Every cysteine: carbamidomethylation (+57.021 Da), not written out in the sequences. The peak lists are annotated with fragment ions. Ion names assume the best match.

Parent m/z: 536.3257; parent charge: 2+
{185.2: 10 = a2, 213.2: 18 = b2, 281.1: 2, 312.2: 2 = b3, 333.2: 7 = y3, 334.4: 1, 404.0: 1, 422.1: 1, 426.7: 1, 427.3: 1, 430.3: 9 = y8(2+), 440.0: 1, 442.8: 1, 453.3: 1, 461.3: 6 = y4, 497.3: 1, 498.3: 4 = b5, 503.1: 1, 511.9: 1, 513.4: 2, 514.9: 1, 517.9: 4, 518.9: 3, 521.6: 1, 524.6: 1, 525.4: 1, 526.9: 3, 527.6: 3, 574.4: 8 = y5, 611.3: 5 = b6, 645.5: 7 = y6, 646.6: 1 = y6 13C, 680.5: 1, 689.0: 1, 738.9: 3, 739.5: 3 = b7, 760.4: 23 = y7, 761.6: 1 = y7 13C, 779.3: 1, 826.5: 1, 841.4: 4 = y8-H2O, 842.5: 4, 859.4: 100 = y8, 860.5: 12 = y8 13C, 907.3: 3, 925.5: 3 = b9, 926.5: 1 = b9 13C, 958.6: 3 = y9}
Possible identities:
  IVVDAIQSVK (99%)
Molecular formula: C48H86N12O15; Monoisotopic mass: 1070.6336 Da; Mass error: +3.1 ppm; Explained intensity: 82%; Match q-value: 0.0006; Protein: T-complex protein 1 subunit alpha (Tb11.01.8510, Q381B0); Taxon: Trypanosoma brucei

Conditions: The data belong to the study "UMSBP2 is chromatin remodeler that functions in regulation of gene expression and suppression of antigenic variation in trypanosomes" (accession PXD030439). The sample was taken from Trypanosoma brucei. Experimental condition: material: cell lysate; treatment: affinity pull-down with TbUMSBP2 bait; extract: high-salt eluate, SDS-PAGE gel band, tryptic digest. Digestion enzyme: trypsin. Mass spectrometer: LTQ Orbitrap. Fragmentation method: CID. Fragment masses are of low resolution, good to about 0.5 m/z.